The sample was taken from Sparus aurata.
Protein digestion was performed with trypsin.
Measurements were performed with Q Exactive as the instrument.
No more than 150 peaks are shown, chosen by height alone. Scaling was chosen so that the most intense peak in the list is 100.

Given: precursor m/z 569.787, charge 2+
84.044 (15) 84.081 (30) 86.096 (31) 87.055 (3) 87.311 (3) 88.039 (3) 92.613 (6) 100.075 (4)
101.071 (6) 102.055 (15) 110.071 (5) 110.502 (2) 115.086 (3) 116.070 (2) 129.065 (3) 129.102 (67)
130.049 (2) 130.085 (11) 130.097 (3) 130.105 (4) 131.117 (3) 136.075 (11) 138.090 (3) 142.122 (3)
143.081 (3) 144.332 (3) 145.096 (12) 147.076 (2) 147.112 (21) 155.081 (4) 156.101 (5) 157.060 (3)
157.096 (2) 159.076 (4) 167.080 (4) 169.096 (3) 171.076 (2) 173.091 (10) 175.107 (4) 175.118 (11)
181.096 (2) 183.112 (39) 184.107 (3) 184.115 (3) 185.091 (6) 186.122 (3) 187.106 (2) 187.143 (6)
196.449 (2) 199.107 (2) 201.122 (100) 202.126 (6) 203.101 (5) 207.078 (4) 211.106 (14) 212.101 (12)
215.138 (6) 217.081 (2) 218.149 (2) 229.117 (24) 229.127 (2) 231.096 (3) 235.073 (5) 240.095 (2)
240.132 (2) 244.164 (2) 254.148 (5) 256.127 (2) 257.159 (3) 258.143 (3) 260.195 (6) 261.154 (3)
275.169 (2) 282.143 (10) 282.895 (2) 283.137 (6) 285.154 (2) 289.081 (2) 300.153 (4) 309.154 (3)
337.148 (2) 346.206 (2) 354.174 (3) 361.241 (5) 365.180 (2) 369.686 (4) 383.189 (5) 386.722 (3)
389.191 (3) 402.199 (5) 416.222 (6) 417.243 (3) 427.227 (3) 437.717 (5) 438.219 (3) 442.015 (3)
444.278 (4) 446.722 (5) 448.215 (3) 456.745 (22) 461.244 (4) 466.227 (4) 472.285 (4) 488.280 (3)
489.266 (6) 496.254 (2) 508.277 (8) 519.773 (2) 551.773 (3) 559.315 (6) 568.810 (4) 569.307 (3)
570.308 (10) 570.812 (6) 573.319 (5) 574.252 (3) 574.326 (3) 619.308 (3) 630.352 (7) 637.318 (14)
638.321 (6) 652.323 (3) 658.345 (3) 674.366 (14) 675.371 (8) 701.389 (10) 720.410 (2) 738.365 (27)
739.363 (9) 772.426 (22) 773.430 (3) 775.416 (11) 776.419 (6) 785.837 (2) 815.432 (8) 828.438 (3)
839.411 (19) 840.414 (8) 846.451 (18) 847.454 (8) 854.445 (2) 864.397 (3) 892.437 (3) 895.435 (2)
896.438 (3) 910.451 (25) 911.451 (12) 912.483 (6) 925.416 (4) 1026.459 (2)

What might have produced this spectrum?
EVATTEM(+15.99)TLK, 99%

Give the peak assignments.
84.044 immonium E-18 | 84.081 immonium K-17 | 86.096 immonium L/I | 102.055 a_1 | 129.102 y_1-18 | 130.085 y_1-17 | 147.112 y_1 | 201.122 a_2 | 202.126 a_2+i | 211.106 b_2-18 | 229.117 b_2 | 260.195 y_2 | 282.143 b_3-18 | 300.153 b_3 | 361.241 y_3 | 369.686 y_6^2 | 383.189 b_4-18 | 444.278 y_4-64 | 446.722 y_8-18^2 | 496.254 y_9-18^2 | 508.277 y_4 | 573.319 y_5-64 | 574.326 y_5-64+i | 619.308 y_5-18 | 637.318 y_5 | 638.321 y_5+i | 674.366 y_6-64 | 675.371 y_6-64+i | 738.365 y_6 | 739.363 y_6+i | 775.416 y_7-64 | 776.419 y_7-64+i | 839.411 y_7 | 840.414 y_7+i | 846.451 y_8-64 | 847.454 y_8-64+i | 892.437 y_8-18 | 910.451 y_8 | 911.451 y_8+i

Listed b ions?
b2 and b3.

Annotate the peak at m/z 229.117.
At m/z 229.117: b_2, corresponding to the first 2 residues (EV), charge 1+.

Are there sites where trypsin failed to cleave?
None.

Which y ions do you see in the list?
y1, y2, y3, y4, y5, y6, y7 and y8.